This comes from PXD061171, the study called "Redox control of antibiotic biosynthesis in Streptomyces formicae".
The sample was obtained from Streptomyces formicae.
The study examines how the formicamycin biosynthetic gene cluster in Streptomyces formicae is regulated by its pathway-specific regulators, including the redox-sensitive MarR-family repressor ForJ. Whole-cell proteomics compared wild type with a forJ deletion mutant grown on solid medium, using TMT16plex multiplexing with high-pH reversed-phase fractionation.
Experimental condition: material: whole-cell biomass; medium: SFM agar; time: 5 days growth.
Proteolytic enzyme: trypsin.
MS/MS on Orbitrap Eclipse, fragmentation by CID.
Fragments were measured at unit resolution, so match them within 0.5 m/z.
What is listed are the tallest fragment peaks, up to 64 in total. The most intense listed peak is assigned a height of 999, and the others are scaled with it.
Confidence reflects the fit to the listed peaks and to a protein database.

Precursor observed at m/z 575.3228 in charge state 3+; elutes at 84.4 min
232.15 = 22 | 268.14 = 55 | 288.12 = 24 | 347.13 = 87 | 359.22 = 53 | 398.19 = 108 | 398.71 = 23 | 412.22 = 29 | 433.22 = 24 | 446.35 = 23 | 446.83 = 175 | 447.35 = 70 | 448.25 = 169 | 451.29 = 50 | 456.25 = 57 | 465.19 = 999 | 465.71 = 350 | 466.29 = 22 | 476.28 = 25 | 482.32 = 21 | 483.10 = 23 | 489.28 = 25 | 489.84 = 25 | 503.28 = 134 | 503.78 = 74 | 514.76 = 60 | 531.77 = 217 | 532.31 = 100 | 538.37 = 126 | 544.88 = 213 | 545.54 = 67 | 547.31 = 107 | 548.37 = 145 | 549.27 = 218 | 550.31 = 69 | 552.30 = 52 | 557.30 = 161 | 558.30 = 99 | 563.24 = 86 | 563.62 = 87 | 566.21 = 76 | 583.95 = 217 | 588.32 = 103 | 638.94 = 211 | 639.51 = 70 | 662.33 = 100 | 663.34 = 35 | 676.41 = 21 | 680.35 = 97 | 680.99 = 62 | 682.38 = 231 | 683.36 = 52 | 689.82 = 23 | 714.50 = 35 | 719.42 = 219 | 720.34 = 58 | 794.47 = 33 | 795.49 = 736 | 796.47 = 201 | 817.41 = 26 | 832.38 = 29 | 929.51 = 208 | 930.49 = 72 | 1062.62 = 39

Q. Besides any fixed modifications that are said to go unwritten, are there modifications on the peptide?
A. Yes. On the peptide: a TMTpro tag on the N-terminus.

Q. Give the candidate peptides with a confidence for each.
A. [TMTpro]-YDVLPIGITTDGR, probability 0.99

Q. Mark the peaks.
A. 232.15 = y2 | 347.13 = y3 | 398.19 = b4++ | 446.83 = b5++ | 448.25 = y4 | 465.19 = y9++ | 503.28 = b6++ | 531.77 = b7++ | 549.27 = y5 | 550.31 = y5 iso1 | 588.32 = b8++ | 638.94 = b9++ | 662.33 = y6 | 663.34 = y6 iso1 | 680.35 = b10-H2O++ | 682.38 = b3 | 683.36 = b3 iso1 | 719.42 = y7 | 720.34 = y7 iso1 | 795.49 = b4 | 796.47 = b4 iso1 | 832.38 = y8 | 929.51 = y9 | 930.49 = y9 iso1 | 1062.62 = b7

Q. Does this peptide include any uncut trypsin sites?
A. Missed sites: 0.

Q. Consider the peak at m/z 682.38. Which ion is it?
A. m/z 682.38 is identified as b3, representing the first 3 residues (YDV), charge 1+.

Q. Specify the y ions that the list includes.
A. y2, y3, y4, y5, y6, y7, y8 and y9.